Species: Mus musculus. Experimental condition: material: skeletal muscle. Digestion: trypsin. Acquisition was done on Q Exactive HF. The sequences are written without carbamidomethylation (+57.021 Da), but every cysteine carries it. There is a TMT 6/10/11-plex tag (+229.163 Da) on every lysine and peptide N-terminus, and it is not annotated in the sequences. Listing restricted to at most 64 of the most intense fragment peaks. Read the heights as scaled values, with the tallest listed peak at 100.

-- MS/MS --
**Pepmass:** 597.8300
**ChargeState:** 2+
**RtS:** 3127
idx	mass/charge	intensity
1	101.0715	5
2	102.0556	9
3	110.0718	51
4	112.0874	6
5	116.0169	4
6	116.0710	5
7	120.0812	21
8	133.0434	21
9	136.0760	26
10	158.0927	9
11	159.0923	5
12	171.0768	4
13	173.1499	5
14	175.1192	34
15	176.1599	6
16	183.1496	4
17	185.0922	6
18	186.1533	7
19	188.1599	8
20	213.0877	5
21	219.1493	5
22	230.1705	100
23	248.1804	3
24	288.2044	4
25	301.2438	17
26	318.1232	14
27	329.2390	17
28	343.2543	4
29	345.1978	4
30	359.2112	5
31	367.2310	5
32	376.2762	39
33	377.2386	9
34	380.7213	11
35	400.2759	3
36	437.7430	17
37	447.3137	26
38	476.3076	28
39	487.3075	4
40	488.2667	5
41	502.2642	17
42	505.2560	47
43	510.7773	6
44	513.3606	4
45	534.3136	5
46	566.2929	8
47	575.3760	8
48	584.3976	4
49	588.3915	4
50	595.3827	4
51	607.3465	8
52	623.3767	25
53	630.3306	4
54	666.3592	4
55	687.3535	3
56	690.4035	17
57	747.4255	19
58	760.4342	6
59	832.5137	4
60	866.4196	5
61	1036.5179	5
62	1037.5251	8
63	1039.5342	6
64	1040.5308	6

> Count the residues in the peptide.
8 residues in total.

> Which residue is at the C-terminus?
R, arginine.

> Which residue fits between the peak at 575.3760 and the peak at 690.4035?
Difference 115.0275, in line with aspartate (D) (residue mass 115.0269).

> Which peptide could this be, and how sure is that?
VFVDGLCR (99%)

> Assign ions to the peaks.
  112.0874 imm R-NH3
  120.0812 imm F
  133.0434 imm C(cam)
  158.0927 y1-NH3
  175.1192 y1
  230.1705 tag ion
  301.2438 a1
  318.1232 y2-NH3
  329.2390 b1
  476.3076 b2
  505.2560 y4
  575.3760 b3
  690.4035 b4
  747.4255 b5
  866.4196 y7

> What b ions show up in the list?
b1, b2, b3, b4 and b5.

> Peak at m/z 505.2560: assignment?
m/z 505.2560 is due to y4, that is, the last 4 residues (GLCR), charge 1+.